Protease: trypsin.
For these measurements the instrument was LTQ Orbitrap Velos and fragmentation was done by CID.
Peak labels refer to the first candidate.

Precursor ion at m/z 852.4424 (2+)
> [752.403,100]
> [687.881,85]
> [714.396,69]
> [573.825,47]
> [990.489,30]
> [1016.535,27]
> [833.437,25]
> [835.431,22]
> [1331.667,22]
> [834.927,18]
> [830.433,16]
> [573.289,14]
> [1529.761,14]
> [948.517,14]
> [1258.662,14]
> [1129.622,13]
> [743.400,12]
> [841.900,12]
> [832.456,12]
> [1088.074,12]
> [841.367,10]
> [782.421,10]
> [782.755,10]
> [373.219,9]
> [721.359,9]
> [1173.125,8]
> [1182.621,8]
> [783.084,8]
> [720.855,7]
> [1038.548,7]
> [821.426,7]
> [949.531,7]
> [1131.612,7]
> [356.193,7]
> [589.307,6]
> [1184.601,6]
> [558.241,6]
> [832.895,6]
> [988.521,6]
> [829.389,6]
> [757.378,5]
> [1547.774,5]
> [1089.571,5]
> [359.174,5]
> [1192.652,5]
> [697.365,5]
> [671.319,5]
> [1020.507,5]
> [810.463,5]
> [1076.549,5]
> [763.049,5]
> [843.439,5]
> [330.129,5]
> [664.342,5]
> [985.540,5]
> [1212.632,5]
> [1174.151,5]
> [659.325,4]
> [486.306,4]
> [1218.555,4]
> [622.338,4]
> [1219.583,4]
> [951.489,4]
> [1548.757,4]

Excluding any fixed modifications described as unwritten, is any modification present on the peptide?
The answer is no.

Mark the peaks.
m/z 373.219: y3
m/z 486.306: y4
m/z 714.396: y6
m/z 573.825: y9 2+
m/z 687.881: y11 2+
m/z 752.403: y12 2+
m/z 330.129: b3
m/z 558.241: b5
m/z 671.319: b6
m/z 990.489: b8
m/z 1331.667: b11
m/z 1529.761: b13
m/z 356.193: y3-NH3
m/z 697.365: y6-NH3
m/z 1016.535: y8-NH3
m/z 1129.622: y9-NH3
m/z 1258.662: y10-NH3
m/z 743.400: y12-H2O 2+
m/z 843.439: prec-H2O 2+

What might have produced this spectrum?
1) AEEVEIYRPMLPTR 0.99

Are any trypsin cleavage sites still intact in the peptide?
Zero missed sites.

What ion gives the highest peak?
m/z 752.403 corresponds to y12 2+, i.e. the last 12 residues (EVEIYRPMLPTR), charge 2+.

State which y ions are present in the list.
y3, y4, y6, y9, y11 and y12.